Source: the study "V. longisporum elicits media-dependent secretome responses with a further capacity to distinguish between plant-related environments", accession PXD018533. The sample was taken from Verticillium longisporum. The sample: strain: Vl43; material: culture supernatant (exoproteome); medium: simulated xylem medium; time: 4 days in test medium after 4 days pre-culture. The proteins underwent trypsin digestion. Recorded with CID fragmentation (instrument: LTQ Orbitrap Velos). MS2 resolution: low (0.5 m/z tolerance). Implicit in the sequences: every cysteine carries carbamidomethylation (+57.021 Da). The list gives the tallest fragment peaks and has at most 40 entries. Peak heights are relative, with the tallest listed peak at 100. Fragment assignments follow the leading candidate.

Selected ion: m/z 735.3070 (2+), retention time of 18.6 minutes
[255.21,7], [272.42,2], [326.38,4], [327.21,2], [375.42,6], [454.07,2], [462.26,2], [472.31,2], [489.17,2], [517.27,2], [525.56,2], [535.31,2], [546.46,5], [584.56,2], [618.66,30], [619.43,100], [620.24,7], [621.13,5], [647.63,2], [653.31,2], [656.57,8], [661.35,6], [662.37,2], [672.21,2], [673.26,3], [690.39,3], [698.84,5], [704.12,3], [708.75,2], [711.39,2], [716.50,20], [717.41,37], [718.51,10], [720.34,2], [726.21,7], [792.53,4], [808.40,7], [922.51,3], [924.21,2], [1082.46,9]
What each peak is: [(375.42, "y3+"), (489.17, "y4+"), (546.46, "y5+"), (661.35, "y6+"), (808.40, "y7+"), (922.51, "y8+"), (1082.46, "y9+"), (656.57, "y12++"), (924.21, "b9+"), (792.53, "b8-NH3+")]
ID: SAASACNFDGNAER
ID confidence: confident, 99%
Modified residues: only the fixed ones; Chemical formula: C57H88N20O24S; Backbone bonds with an ion: 8 of 13; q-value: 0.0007; Termini: one end was not made by the enzyme